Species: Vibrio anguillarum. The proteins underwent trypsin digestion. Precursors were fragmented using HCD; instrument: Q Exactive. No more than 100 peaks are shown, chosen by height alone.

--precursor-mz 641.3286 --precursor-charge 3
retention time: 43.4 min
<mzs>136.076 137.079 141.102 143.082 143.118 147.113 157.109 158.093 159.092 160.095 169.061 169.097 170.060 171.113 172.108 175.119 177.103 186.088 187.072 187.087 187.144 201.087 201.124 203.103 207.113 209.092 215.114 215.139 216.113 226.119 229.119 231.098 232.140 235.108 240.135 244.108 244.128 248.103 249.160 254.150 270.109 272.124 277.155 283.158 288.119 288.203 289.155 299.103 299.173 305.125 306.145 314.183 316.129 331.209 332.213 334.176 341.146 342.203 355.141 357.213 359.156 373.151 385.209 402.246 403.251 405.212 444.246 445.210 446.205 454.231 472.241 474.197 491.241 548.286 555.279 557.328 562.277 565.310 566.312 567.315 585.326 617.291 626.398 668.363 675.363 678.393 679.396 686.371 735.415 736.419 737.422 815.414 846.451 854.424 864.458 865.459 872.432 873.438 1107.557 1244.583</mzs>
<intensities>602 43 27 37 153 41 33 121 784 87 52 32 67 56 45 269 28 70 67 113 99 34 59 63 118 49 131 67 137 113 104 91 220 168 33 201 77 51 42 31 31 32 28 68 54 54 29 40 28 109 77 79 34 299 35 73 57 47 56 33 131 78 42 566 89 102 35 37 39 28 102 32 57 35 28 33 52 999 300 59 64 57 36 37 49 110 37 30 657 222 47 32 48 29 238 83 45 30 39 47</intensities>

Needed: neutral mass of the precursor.
Subtract 1.00728 from the m/z and multiply the result by 3: 1920.964 Da.

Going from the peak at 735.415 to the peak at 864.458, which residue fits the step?
Spacing 129.043 -> glutamate (E), residue mass 129.043.

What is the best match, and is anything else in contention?
DKDLLTEGWEGIYAVGR
ID confidence: secure, 99%

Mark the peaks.
ion	m/z
y5	565.310
immonium W	159.092
y7	735.415
immonium Y	136.076
y4	402.246
y5 13C	566.312
y3	331.209
y1	175.119
y8	864.458
y7 13C	736.419
y2	232.140
GW internal	244.108
YA internal	235.108
GI-28 internal	143.118
GW-28 internal	216.113
y2-17	215.114
b3	359.156
y1-17	158.093
YA-28 internal	207.113
b2-18	226.119
y6	678.393
DL internal	229.119
b4	472.241
GIYA internal	405.212
LT-28 internal	187.144
TE internal	231.098
y4 13C	403.251
immonium W 13C	160.095
y8 13C	865.459
y3-17	314.183
EGW internal	373.151
b2	244.128
GIY internal	334.176
y5^2	283.158
EG internal	187.072
LT internal	215.139
b5	585.326
TE-28 internal	203.103
DL-28 internal	201.124
y5 13C2	567.315
b3-18	341.146
EGW-18 internal	355.141
GI internal	171.113
TEG internal	288.119
EG-18 internal	169.061
y8-18	846.451
DLL internal	342.203
y7 13C2	737.422
b11	1244.583
b8	872.432
immonium Y 13C	137.079
IY-28 internal	249.160
y10	1107.557
y6 13C	679.396
b6-18	668.363
a4	444.246
y5-17	548.286
y3 13C	332.213
WE internal	316.129
y1-18	157.109
KDL internal	357.213
a5	557.328
TEGW internal	474.197
b7	815.414
TEG-18 internal	270.109
b8 13C	873.438
b6	686.371
b8-18	854.424
b4-18	454.231
IY internal	277.155

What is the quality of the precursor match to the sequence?
Since the calculated m/z is 641.3267, the error works out to +3.0 ppm.

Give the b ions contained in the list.
b2, b3, b4, b5, b6, b7, b8 and b11.

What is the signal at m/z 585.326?
The ion b5 gives the peak at m/z 585.326; it corresponds to the first 5 residues (DKDLL), charge 1+.